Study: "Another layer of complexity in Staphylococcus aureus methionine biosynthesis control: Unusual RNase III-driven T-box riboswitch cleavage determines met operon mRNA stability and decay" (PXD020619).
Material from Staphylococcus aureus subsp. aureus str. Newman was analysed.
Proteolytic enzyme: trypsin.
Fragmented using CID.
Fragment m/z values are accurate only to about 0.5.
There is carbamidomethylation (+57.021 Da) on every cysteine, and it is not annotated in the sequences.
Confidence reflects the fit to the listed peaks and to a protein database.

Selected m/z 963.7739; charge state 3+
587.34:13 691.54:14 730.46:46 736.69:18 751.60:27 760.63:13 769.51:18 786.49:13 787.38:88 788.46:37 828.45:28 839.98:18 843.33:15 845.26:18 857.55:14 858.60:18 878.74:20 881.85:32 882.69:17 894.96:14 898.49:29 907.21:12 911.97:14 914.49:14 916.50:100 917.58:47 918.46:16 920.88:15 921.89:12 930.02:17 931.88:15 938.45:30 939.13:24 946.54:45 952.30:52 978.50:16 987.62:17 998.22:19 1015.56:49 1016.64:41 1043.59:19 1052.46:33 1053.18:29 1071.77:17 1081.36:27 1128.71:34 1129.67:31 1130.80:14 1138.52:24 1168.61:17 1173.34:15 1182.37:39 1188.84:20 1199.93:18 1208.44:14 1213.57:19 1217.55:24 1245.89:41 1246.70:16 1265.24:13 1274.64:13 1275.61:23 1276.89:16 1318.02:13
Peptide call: LADCSSK[Label:13C(6)15N(2)]SPEECEIFLVEGDSAGGSTK[Label:13C(6)15N(2)]
Estimated probability: 90%
Could also be: none in contention
PTMs: a heavy SILAC label on K7 and a heavy SILAC label on K27; Formula: C106[13C]12H189N27[15N]4O48S2; Calculated monoisotopic mass: 2888.3027 Da; Matched intensity: 42%; Bond coverage: 9 of 26; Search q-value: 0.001; Residues whose order the peaks leave open: L1-S8, P9-E13, D20-G23, G24-K27
Annotated peaks: y8 730.46, y9 +G 787.38, y10 +E 916.50, y11 +V 1015.56, y13 +FL 1275.61, b8 857.55, b13++ 751.60, b15++ +IF 881.85, b17++ +LV 987.62, b18++ +E 1052.46, b23++ 1245.89, y10-H2O 898.49, b24-H2O++ 1265.24, y12 or y21++ 1128.71, y9 M+1 788.46, y10 M+1 917.58, y11 M+1 1016.64